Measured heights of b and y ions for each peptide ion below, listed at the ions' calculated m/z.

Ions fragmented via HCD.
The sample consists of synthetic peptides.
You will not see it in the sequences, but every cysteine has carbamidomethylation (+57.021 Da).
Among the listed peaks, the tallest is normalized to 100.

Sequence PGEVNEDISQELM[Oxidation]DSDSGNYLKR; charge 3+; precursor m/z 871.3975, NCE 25
155.081,33 [b2]
175.119,33 [y1]
284.124,72 [b3]
383.193,66 [b4]
416.298,17 [y3]
419.233,43 [y7(2+)]
497.235,20 [b5]
520.262,36 [y9(2+)]
577.775,18 [y10(2+)]
626.278,31 [b6]
651.293,31 [y11(2+)]
707.835,51 [y12(2+)]
741.305,60 [b7]
750.426,21 [y6]
836.386,38 [y14(2+)]
837.458,27 [y7]
854.389,74 [b8]
879.902,59 [y15(2+)]
936.444,46 [y16(2+)]
952.485,44 [y8]
993.957,45 [y17(2+)]
1069.480,43 [b10]
1115.500,100 [y19(2+)]
1154.544,53 [y10]
1165.034,36 [y20(2+)]
1198.522,70 [b11]
1229.556,29 [y21(2+)]
1258.066,54 [y22(2+)]
1414.663,25 [y12]

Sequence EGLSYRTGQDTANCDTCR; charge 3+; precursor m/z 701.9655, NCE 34
175.119,44 [y1]
187.071,30 [b2]
300.155,8 [b3]
335.150,15 [y2]
436.197,73 [y3]
551.224,40 [y4]
706.352,13 [b6]
711.255,62 [y5]
777.823,7 [y13(2+)]
825.298,100 [y6]
859.354,27 [y14(2+)]
896.335,52 [y7]
902.870,71 [y15(2+)]
959.413,15 [y16(2+)]
987.923,18 [y17(2+)]
997.383,28 [y8]
1107.506,15 [b10]
1112.410,10 [y9]

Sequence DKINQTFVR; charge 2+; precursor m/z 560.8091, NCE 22
175.119,20 [y1]
244.129,65 [b2]
274.187,7 [y2]
357.213,42 [b3]
421.256,11 [y3]
439.248,2 [y7(2+)]
471.256,7 [b4]
503.296,65 [y8(2+)]
522.303,22 [y4]
599.315,6 [b5]
650.362,20 [y5]
700.362,3 [b6]
764.405,100 [y6]
847.431,2 [b7]
877.489,95 [y7]
946.499,8 [b8]

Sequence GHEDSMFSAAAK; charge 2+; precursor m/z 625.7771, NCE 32
147.113,18 [y1]
195.088,100 [b2]
218.150,22 [y2]
289.187,15 [y3]
324.130,24 [b3]
360.224,9 [y4]
439.157,10 [b4]
446.169,2 [b8(2+)]
447.256,13 [y5]
481.687,1 [b9(2+)]
517.206,1 [b10(2+)]
526.189,4 [b5]
594.325,15 [y6]
597.266,20 [y11(2+)]
657.230,10 [b6]
725.365,7 [y7]
804.298,6 [b7]
812.397,16 [y8]
891.330,5 [b8]
927.424,24 [y9]
962.367,9 [b9]
1033.404,9 [b10]
1056.467,46 [y10]
1104.442,5 [b11]

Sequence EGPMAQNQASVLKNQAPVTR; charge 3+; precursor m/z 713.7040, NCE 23
175.119,2 [y1]
187.071,3 [b2]
236.648,2 [y4(2+)]
272.166,1 [y5(2+)]
276.167,1 [y2]
284.124,8 [b3]
336.195,1 [y6(2+)]
375.235,1 [y3]
393.217,3 [y7(2+)]
415.165,6 [b4]
457.264,18 [y8(2+)]
472.288,23 [y4]
486.202,16 [b5]
513.806,15 [y9(2+)]
543.325,16 [y5]
563.341,7 [y10(2+)]
606.857,17 [y11(2+)]
614.260,4 [b6]
642.375,18 [y12(2+)]
706.404,17 [y13(2+)]
728.303,2 [b7]
734.864,2 [b14(2+)]
763.426,68 [y14(2+)]
785.426,12 [y7]
798.894,3 [b15(2+)]
827.455,100 [y15(2+)]
834.412,1 [b16(2+)]
862.974,82 [y16(2+)]
927.399,1 [b9]
928.494,12 [y17(2+)]
977.020,5 [y18(2+)]
1026.605,2 [y9]
1113.499,1 [b11]
1212.706,1 [y11]
1226.583,1 [b12]

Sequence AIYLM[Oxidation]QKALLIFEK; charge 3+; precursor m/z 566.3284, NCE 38
147.113,100 [y1]
185.128,75 [b2]
276.155,50 [y2]
348.192,9 [b3]
423.224,98 [y3]
536.308,47 [y4]
618.855,31 [y10(2+)]
649.392,32 [y5]
675.397,28 [y11(2+)]
756.928,19 [y12(2+)]
762.476,22 [y6]
833.513,60 [y7]
864.465,18 [b7]
935.502,4 [b8]
961.608,31 [y8]
1089.667,16 [y9]
1236.702,9 [y10]

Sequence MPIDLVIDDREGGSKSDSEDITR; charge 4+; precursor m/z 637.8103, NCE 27
175.119,5 [y1]
229.101,13 [b2]
276.167,2 [y2]
342.185,22 [b3]
389.251,9 [y3]
457.212,10 [b4]
461.709,2 [y8(2+)]
504.278,6 [y4]
512.913,9 [y14(3+)]
525.757,2 [y9(2+)]
551.255,100 [y15(3+)]
569.273,1 [y10(2+)]
570.296,8 [b5]
571.954,2 [b16(3+)]
589.598,6 [y16(3+)]
597.784,1 [y11(2+)]
610.296,7 [b17(3+)]
627.292,33 [y17(3+)]
633.320,19 [y5]
639.307,2 [b18(3+)]
660.315,32 [y18(3+)]
669.364,7 [b6]
682.321,2 [b19(3+)]
690.815,2 [y13(2+)]
698.010,24 [y19(3+)]
720.352,12 [y6]
720.664,3 [b20(3+)]
736.352,82 [y20(3+)]
749.864,1 [b14(2+)]
768.866,3 [y14(2+)]
774.047,59 [y21(3+)]
806.398,96 [y22(3+)]
813.911,2 [b15(2+)]
826.380,4 [y15(2+)]
835.379,4 [y7]
883.893,5 [y16(2+)]
897.475,9 [b8]
922.411,6 [y8]
940.435,11 [y17(2+)]
958.457,1 [b18(2+)]
989.969,5 [y18(2+)]
1046.511,2 [y19(2+)]
1104.025,8 [y20(2+)]
1160.567,1 [y21(2+)]

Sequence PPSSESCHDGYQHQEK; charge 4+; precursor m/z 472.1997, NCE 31
147.113,11 [y1]
271.140,8 [y4(2+)]
276.155,8 [y2]
381.172,7 [y9(3+)]
404.214,10 [y3]
445.212,10 [y7(2+)]
463.526,8 [y11(3+)]
498.219,10 [b5]
499.188,6 [b9(2+)]
502.725,19 [y8(2+)]
527.698,11 [b10(2+)]
535.551,8 [y13(3+)]
537.548,8 [b14(3+)]
541.273,25 [y4]
564.562,11 [y14(3+)]
571.255,23 [y9(2+)]
580.562,10 [b15(3+)]
585.251,10 [b6]
596.913,100 [y15(3+)]
651.270,5 [y10(2+)]
669.331,5 [y5]
673.259,13 [b12(2+)]
694.786,13 [y11(2+)]
741.789,7 [b13(2+)]
759.307,15 [y12(2+)]
802.823,32 [y13(2+)]
846.339,53 [y14(2+)]
889.416,12 [y7]
1004.443,10 [y8]

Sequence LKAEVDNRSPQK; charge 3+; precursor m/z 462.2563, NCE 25
147.113,4 [y1]
242.186,10 [b2]
271.171,1 [b5(2+)]
275.171,1 [y2]
308.182,1 [y5(2+)]
313.223,1 [b3]
328.684,1 [b6(2+)]
365.204,34 [y6(2+)]
372.224,1 [y3]
385.706,1 [b7(2+)]
422.717,1 [y7(2+)]
442.266,1 [b4]
459.256,1 [y4]
463.756,1 [b8(2+)]
472.251,6 [y8(2+)]
507.272,1 [b9(2+)]
536.773,7 [y9(2+)]
541.334,1 [b5]
555.799,1 [b10(2+)]
572.291,100 [y10(2+)]
615.357,1 [y5]
619.828,4 [b11(2+)]
636.339,15 [y11(2+)]
656.361,5 [b6]
729.400,1 [y6]
770.404,1 [b7]
844.427,1 [y7]
943.496,1 [y8]
1013.537,1 [b9]
1072.538,1 [y9]
1143.575,1 [y10]